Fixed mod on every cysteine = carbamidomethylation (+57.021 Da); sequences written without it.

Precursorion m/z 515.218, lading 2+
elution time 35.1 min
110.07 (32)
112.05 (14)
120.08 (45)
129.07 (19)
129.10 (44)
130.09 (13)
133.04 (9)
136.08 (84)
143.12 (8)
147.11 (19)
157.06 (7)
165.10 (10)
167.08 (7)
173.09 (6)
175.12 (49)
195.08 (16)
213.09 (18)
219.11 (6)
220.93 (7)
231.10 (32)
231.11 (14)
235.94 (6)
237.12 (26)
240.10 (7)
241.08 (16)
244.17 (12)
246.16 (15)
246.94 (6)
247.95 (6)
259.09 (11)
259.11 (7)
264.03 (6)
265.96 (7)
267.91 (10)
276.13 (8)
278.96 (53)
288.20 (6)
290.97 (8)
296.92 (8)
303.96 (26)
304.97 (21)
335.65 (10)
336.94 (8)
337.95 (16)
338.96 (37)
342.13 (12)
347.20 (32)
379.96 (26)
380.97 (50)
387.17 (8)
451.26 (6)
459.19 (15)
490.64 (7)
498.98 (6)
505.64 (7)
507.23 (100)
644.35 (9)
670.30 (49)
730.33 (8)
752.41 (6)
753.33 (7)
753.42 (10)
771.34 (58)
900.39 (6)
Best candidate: EETYCTAR
Confidence: secure
Modifications: only the fixed ones | Elemental formula: C41H64N12O17S | Monoisotopic mass: 1028.4233 Da | Explained intensity: 40% | Backbone bonds with an ion: 7 of 7 | Precursor neutral mass: 1028.421 Da | Termini: one end was not made by the enzyme
Matched peaks: {"Imm-C(cam)": 133.04, "Imm-Y": 136.08, "y(1)": 175.12, "a(2)": 231.10, "b(2)-H2O": 241.08, "y(2)": 246.16, "b(2)": 259.09, "y(5)(2+)": 335.65, "b(3)-H2O": 342.13, "y(3)": 347.20, "y(4)": 507.23, "y(5)": 670.30, "y(6)-H2O": 753.33, "y(6)": 771.34, "y(7)": 900.39}

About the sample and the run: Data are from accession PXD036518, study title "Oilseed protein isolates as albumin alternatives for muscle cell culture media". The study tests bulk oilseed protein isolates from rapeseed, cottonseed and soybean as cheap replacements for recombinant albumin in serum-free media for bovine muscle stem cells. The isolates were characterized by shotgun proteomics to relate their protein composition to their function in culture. The sample: organism: Brassica napus; material: rapeseed protein isolate; extract: alkaline extraction, acid precipitation, soluble at pH 7.2, ultrafiltration 3 kDa. Digestion was done with trypsin. Instrument = Orbitrap Exploris 480; fragmentation = HCD.